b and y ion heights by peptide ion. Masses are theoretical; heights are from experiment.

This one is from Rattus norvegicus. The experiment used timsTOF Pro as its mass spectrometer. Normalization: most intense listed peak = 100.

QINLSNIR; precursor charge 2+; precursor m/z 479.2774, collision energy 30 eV
716.405 [100] y6+
489.278 [69] y4+
602.362 [56] y5+
469.277 [22] b4+
242.150 [19] b2+
402.246 [18] y3+
356.193 [17] b3+
829.489 [14] y7+
783.436 [11] b7+

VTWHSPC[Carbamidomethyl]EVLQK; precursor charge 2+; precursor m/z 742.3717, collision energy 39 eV
616.366 [100] y5+
524.262 [97] b4+
611.294 [87] b5+
960.482 [85] y8+
873.450 [82] y7+
708.346 [76] b6+
997.420 [75] b8+
388.255 [63] y3+
1097.541 [63] y9+
1209.572 [59] b10+
1096.488 [52] b9+
1337.631 [33] b11+

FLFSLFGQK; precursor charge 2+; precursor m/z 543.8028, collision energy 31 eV
826.446 [100] y7+
679.377 [74] y6+
592.345 [28] y5+
939.530 [27] y8+
479.261 [22] y4+
261.160 [20] b2+
332.193 [8] y3+
495.260 [8] b4+
608.344 [6] b5+
408.228 [6] b3+

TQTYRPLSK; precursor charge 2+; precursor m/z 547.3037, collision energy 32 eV
864.494 [100] y7+
650.326 [53] b5+
947.495 [24] b8+
234.145 [21] y2+
444.282 [17] y4+
600.383 [16] y5+
763.446 [15] y6+
230.114 [13] b2+
747.378 [13] b6+
860.462 [10] b7+
992.552 [2] y8+

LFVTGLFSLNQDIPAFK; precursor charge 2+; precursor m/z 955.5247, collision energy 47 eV
462.271 [100] y4+
932.484 [87] y8+
261.160 [59] b2+
1092.609 [54] b10+
518.297 [53] b5+
461.276 [48] b4+
575.355 [40] y5+
978.566 [37] b9+
778.450 [32] b7+
1045.568 [32] y9+
1220.667 [32] b11+
1392.752 [32] y12+
360.228 [31] b3+
631.381 [29] b6+
1449.774 [27] y13+
818.441 [26] y7+
865.482 [24] b8+
690.382 [20] y6+
1132.600 [19] y10+
1279.668 [14] y11+